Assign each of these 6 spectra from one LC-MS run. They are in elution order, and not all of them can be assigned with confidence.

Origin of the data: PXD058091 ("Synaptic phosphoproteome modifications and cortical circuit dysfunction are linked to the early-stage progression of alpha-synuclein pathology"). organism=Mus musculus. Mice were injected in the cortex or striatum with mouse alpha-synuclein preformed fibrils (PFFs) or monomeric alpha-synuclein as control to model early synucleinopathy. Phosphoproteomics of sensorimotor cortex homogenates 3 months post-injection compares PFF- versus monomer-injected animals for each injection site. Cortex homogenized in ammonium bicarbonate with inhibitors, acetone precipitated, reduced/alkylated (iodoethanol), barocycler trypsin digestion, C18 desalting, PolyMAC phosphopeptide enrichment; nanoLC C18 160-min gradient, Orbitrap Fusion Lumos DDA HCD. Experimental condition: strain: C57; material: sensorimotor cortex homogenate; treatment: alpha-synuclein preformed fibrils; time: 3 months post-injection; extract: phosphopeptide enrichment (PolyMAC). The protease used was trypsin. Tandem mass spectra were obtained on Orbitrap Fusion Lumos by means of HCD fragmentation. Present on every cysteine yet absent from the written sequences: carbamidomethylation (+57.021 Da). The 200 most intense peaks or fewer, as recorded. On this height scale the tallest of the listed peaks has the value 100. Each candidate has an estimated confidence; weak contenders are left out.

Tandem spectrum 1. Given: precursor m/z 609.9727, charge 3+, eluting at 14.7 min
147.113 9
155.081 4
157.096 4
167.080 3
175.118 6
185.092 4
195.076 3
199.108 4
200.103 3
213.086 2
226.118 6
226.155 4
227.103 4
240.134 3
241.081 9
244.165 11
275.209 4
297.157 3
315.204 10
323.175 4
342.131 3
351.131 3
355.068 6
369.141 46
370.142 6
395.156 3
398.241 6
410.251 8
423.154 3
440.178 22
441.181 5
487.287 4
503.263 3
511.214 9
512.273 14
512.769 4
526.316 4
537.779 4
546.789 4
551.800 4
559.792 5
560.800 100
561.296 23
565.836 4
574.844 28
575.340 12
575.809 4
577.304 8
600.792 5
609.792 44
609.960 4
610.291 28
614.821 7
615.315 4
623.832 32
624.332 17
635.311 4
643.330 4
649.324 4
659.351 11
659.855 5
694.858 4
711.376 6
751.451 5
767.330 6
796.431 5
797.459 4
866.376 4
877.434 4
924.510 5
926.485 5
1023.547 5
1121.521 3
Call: (-17.03)-QEQAAAPGPAATKKT(+79.97)PAK (confidence 95%)
Assigned peaks: 147.11 y1, 155.08 internal PG, 200.10 internal QA, 213.09 a2, 226.12 internal APG, 240.13 internal AAP, 241.08 b2, 297.16 internal AAPG, 315.20 y3, 351.13 b3-18, 369.14 b3, 370.14 b3+i, 398.24 y4-98, 423.15 b4-17, 440.18 b4, 441.18 b4+i, 511.21 b5, 526.32 y11-98(2+), 546.79 y10(2+), 574.84 y12-98(2+), 575.34 y12-98(2+)+i, 577.30 parent-98(3+), 614.82 y12-18(2+), 615.32 y12-17(2+), 623.83 y12(2+), 624.33 y12(2+)+i, 659.35 y13(2+), 659.86 y13(2+)+i

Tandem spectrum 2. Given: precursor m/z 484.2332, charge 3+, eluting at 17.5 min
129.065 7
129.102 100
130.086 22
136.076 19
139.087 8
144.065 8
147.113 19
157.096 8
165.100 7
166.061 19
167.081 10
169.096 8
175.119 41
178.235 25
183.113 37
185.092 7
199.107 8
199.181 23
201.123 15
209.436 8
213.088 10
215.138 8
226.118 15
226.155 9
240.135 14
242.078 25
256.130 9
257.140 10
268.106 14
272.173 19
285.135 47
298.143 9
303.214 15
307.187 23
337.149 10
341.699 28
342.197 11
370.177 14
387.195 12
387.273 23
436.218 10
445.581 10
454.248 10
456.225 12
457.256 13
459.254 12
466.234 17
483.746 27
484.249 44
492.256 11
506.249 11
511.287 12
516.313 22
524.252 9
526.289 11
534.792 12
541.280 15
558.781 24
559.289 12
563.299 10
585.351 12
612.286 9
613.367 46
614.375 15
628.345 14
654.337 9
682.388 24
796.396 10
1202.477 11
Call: FHSGNKS(+79.97)PEVLR (confidence 98%)
Assigned peaks: 175.12 y1, 257.14 a2, 285.14 b2, 307.19 y5(2+), 341.70 y6-98(2+), 387.20 internal SGNK, 387.27 y3, 516.31 y4, 534.79 y10-98(2+), 613.37 y5, 614.38 y5+i, 682.39 y6-98

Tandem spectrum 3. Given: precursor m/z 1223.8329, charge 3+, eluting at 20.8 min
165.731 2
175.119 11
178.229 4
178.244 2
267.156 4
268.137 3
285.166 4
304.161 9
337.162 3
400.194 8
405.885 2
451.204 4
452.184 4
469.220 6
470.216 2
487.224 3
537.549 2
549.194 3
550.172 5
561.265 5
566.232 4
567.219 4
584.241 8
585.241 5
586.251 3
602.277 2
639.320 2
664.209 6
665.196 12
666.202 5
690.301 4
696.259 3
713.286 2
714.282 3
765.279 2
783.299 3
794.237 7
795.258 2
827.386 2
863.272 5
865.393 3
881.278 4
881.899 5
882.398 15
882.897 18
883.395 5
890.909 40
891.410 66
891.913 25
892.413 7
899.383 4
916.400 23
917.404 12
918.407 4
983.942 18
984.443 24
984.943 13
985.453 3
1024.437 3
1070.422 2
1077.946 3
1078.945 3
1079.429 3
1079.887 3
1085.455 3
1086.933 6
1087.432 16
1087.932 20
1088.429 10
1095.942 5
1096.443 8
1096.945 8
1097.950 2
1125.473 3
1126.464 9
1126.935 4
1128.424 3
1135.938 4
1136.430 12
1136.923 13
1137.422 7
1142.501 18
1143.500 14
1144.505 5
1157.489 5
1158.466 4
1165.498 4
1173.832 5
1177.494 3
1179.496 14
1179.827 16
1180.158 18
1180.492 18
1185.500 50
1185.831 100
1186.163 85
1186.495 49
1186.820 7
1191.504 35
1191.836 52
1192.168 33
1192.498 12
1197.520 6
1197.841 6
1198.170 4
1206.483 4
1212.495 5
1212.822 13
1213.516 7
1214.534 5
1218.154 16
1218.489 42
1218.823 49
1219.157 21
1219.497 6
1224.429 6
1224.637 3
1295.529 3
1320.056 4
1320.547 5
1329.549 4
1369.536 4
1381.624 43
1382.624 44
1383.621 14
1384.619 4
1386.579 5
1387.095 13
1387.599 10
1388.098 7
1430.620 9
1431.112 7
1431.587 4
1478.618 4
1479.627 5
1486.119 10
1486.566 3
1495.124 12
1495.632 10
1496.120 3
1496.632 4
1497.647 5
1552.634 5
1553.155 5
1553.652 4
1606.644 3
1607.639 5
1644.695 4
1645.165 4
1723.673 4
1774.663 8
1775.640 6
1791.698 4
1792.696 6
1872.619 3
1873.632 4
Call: QRS(+79.97)DDESPSTSSGSSDADQRDPAAPEPEEQEER (confidence 90%); QRSDDES(+79.97)PSTSSGSSDADQRDPAAPEPEEQEER (confidence 5%)
The fragments leave the site open.
Assigned peaks (top candidate): 175.12 y1, 267.16 b2-18, 268.14 b2-17, 285.17 b2, 304.16 y2, 400.19 internal DQR, 469.22 b4-98, 550.17 b4-17, 561.27 y4, 584.24 b5-98, 585.24 b5-98+i, 664.21 b5-18, 665.20 b5-17, 666.20 b5-17+i, 690.30 y5, 713.29 b6-98, 794.24 b6-17, 881.28 b7-17, 881.90 y15-18(2+), 882.40 y15-17(2+), 882.90 y15-17(2+)+i, 883.40 y15-17(2+)+2i, 890.91 y15(2+), 891.41 y15(2+)+i, 891.91 y15(2+)+2i, 892.41 y15(2+)+3i, 899.38 y7-17, 916.40 y7, 917.40 y7+i, 918.41 y7+2i, 983.94 y17(2+), 984.44 y17(2+)+i, 984.94 y17(2+)+2i, 985.45 y17(2+)+3i, 1085.46 b10-98, 1087.43 b20(2+), 1087.93 b20(2+)+i, 1088.43 b20(2+)+2i, 1095.94 b21-98(2+), 1096.44 b21-98(2+)+i, 1096.95 b21-98(2+)+2i, 1125.47 y9-17, 1135.94 b21-18(2+), 1136.43 b21-17(2+), 1136.92 b21-17(2+)+i, 1137.42 b21-17(2+)+2i, 1142.50 y9, 1143.50 y9+i, 1144.51 y9+2i, 1191.50 y22-18(2+), 1213.52 y10, 1218.15 parent-17(3+), 1218.49 parent-17(3+)+i, 1218.82 parent-17(3+)+2i, 1219.16 parent-17(3+)+3i, 1329.55 y25-17(2+), 1381.62 y12, 1382.62 y12+i, 1383.62 y12+2i, 1384.62 y12+3i, 1386.58 y26(2+), 1478.62 y13-18, 1479.63 y13-17, 1486.12 y28-17(2+), 1774.66 b17, 1791.70 b18-98, 1792.70 b18-98+i, 1872.62 b18-17, 1873.63 b18-17+i

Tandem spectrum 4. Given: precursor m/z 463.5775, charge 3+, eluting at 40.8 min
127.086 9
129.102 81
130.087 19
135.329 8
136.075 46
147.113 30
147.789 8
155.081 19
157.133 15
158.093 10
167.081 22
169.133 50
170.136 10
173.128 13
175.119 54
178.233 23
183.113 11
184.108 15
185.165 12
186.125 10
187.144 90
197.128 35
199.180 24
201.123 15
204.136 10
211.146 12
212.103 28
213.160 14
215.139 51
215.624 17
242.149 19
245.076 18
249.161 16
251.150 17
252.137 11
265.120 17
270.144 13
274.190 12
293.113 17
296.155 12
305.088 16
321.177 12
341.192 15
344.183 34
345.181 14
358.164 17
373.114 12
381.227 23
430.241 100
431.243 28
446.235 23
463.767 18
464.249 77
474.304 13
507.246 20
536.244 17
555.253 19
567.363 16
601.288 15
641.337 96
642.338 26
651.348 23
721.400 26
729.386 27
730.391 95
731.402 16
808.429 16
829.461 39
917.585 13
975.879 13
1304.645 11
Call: TIEYLQPNPASR (confidence 99%)
Assigned peaks: 136.08 Y immonium, 158.09 y1-17, 175.12 y1, 184.11 internal PN-28, 187.14 a2, 197.13 b2-18, 212.10 internal PN, 215.14 b2, 215.62 y4(2+), 242.15 internal LQ, 265.12 internal EY-28, 293.11 internal EY, 321.18 y6(2+), 344.18 b3, 430.24 y4, 431.24 y4+i, 507.25 b4, 641.34 y6, 642.34 y6+i

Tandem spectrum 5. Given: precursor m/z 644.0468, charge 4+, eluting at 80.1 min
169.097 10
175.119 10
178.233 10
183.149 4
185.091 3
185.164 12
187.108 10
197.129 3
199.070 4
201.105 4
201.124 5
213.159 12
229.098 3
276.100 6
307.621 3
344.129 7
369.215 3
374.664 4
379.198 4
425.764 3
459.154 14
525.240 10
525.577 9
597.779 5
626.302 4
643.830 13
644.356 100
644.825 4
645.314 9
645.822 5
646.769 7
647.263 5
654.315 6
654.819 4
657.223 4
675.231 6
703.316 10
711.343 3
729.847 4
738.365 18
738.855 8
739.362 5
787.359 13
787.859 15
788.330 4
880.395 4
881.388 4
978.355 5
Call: LVLPMDDSEPALNSLDDTRHS(+79.97)PA (confidence 80%); LVLPMDDSEPALNSLDDT(+79.97)RHSPA (confidence 5%)
The fragments leave the site open.
Assigned peaks (top candidate): 169.10 y2-18, 185.16 a2, 187.11 y2, 201.12 internal SL, 213.16 b2, 344.13 internal PMD, 374.66 y6(2+), 459.15 internal PMDD, 525.24 y14(3+), 525.58 y14(3+)+i, 597.78 y11-98(2+), 646.77 y11(2+), 647.26 y5, 654.32 y12-98(2+), 654.82 y12-98(2+)+i, 675.23 internal PMDDSE, 703.32 y12(2+), 738.37 y14-98(2+), 787.36 y14(2+), 787.86 y14(2+)+i, 880.40 y8-98, 978.36 y8

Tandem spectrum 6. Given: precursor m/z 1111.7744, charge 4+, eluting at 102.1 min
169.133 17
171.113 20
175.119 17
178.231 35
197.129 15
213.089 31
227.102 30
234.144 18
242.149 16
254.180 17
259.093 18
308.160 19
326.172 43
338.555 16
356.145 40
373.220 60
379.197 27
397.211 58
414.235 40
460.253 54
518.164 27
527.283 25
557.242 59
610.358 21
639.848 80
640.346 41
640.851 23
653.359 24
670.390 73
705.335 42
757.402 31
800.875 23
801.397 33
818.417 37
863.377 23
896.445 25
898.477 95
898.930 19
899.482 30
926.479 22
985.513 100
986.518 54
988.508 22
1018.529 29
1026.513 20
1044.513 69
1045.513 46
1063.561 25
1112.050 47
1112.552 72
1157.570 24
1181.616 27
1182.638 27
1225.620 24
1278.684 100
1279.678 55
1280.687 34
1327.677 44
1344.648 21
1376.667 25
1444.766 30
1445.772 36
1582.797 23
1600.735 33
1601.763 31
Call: (-17.03)-QLTACPELPHNVQEILGLAQPEEPSS(+79.97)PS(+79.97)PPVSPMPLSPTR (confidence 65%); (-17.03)-QLTACPELPHNVQEILGLAQPEEPS(+79.97)SPS(+79.97)PPVSPMPLSPTR (confidence 20%)
The fragments leave the site open.
Assigned peaks (top candidate): 171.11 internal LG, 175.12 y1, 197.13 a2, 227.10 internal PE, 242.15 internal GLA, 259.09 internal EE, 308.16 b3-18, 326.17 b3, 356.15 internal PEE, 373.22 y3, 379.20 b4-18, 397.21 b4, 460.25 y4, 557.24 b5, 639.85 y12(2+), 640.35 y12(2+)+i, 640.85 y12(2+)+2i, 653.36 y6-17, 670.39 y6, 705.34 internal PHNVQE, 800.88 b14(2+), 898.48 y8, 899.48 y8+i, 985.51 y9, 986.52 y9+i, 1181.62 y11, 1278.68 y12, 1279.68 y12+i, 1280.69 y12+2i, 1444.77 y14-98, 1445.77 y14-98+i, 1600.74 b14